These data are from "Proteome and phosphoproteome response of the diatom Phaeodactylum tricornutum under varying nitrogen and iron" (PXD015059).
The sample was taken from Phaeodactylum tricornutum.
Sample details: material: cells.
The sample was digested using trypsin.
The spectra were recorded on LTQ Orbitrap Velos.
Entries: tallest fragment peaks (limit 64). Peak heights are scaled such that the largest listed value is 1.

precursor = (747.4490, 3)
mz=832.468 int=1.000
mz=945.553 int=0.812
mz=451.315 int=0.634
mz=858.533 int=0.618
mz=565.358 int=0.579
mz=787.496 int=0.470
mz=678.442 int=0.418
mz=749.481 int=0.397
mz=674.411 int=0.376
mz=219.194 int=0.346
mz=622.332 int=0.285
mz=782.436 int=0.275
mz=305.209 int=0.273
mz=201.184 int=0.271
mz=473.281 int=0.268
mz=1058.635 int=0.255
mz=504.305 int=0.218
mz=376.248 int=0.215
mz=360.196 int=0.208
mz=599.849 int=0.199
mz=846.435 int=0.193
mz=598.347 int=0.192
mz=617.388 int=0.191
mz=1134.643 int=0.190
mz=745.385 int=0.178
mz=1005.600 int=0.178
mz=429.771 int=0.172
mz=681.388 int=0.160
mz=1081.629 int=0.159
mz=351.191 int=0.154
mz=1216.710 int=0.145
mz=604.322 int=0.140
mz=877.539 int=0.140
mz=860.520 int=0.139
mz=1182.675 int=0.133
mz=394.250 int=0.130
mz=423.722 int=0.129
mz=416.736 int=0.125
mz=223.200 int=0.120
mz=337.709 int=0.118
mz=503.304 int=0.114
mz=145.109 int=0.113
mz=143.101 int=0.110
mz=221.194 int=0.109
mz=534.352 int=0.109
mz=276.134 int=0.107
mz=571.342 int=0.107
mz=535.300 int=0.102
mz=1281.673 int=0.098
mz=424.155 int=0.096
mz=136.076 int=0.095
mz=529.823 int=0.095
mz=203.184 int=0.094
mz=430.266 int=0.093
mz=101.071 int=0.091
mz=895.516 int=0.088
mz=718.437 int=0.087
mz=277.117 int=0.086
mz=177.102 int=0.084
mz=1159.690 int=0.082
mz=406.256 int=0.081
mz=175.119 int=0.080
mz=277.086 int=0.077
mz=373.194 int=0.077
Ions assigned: {"451.32": "y_1 +K[iTRAQ8plex]", "565.36": "y_2 +N", "678.44": "y_3 +L", "749.48": "y_4 +A", "877.54": "y_5 +Q", "1081.63": "y_7 +GF", "1182.68": "y_8 +T", "406.26": "b_1 +[iTRAQ8plex]-T", "535.30": "b_2 +E", "622.33": "b_3 +S", "832.47": "b_5 +PI", "945.55": "b_6 +I", "1058.64": "b_7 +L", "1159.69": "b_8 +T", "1216.71": "b_9 +G", "860.52": "y_5-NH3", "604.32": "b_3-H2O", "276.13": "int. FQ", "101.07": "Imm-Q", "305.21": "tag ion"}
Possible peptides:
* [iTRAQ8plex]-TESPIILTGFQALNK[iTRAQ8plex] - 0.90
Formula: C88[13C]14H170N24[15N]2O29; Precursor error: +9.6 ppm; Share of listed intensity explained: 44%; Backbone bonds with an ion: 13 of 14; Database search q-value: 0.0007; Protein match: Biotin carboxylase (ACC2, B7GEB5); Location: 1774-1788; Order not shown by the fragments: P4-I5